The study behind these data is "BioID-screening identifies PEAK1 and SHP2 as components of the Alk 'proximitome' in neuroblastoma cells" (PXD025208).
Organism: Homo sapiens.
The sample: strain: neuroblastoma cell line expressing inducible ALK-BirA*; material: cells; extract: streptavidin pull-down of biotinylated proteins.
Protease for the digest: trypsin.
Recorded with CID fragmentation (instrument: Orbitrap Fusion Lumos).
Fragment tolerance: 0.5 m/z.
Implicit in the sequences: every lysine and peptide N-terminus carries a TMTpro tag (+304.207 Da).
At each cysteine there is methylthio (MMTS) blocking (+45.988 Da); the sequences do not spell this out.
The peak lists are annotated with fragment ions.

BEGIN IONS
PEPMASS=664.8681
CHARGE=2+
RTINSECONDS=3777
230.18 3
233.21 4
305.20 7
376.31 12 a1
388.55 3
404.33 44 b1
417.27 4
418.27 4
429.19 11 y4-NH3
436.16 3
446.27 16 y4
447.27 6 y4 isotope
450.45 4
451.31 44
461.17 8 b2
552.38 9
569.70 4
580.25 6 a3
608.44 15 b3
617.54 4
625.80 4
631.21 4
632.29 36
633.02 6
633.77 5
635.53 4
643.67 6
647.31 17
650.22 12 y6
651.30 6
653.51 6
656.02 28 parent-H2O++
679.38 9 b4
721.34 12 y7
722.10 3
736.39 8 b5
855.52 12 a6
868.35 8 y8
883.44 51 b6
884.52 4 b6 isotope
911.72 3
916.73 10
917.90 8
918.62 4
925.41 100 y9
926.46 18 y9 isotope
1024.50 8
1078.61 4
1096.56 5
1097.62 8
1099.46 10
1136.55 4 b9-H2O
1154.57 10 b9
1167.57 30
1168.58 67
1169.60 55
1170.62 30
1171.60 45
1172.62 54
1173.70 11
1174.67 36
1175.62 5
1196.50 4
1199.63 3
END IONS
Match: VGFAGFPSSR, confident
Molecular formula: C55[13C]7H94N14[15N]2O16
Precursor mass error: +0.5 ppm
Protein: Protein AHNAK2 (AHNAK2, Q8IVF2)
Position in protein: 4762-4771
Order not shown by the fragments: P7-S9